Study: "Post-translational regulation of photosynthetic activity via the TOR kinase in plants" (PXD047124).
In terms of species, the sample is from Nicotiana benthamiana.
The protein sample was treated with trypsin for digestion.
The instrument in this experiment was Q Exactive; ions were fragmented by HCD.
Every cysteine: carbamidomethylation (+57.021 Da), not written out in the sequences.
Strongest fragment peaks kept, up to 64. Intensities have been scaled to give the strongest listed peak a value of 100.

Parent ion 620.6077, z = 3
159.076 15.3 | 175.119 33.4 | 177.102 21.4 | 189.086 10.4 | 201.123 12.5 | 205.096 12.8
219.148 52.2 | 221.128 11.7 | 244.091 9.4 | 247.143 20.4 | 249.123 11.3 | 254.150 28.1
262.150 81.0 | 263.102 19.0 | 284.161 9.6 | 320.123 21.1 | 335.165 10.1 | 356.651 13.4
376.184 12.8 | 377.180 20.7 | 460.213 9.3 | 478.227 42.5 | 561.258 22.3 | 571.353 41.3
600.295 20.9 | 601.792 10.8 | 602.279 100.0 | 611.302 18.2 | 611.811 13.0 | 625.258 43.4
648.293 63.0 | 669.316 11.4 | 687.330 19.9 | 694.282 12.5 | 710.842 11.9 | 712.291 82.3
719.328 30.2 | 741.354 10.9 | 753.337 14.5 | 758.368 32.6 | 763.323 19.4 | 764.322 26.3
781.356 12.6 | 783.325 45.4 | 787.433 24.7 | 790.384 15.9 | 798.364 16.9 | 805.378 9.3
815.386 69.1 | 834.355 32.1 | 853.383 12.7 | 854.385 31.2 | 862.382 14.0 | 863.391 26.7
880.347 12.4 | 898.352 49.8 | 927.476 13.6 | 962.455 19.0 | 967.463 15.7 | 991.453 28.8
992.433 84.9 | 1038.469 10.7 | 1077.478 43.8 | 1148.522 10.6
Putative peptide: KDLNESAGFDASM(+15.99)TDSR
Reliability: high, 99%
PTMs: oxidation on M13 | Molecular formula: C74H118N22O32S | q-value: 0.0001 | Source protein: non-specific serine/threonine protein kinase (LOC104238881, A0A1U7XHZ6) | Residues the ladder does not order: K1-E5
Matched peaks: y6 (712.291); y2 (262.150); b8 (815.386); y8 (898.352); y7 (783.325); b10 (1077.478); y5 (625.258); y4 (478.227); y1 (175.119); b7 (758.368); b16-H2O^2 (834.355); y7-CH4SO (719.328); y5-CH4SO (561.258); internal GF-CO (177.102); internal GFD (320.123); b5 (600.295); y3 (377.180); b6 (687.330); internal FD (263.102); b9 (962.455); b8-NH3 (798.364); internal SA (159.076); y6^2 (356.651); internal GF (205.096); y6-H2O (694.282); y8-H2O (880.347); b6-H2O (669.316); b11 (1148.522); b6-H2O^2 (335.165); internal NE (244.091); y4-H2O (460.213)
Another precursor seems to contribute: FVEVDEEQSR, charge 2, m/z 619.29; its peaks: b2 (247.143); b3 (376.184); y5 (648.293); y6 (763.323); y7 (862.382)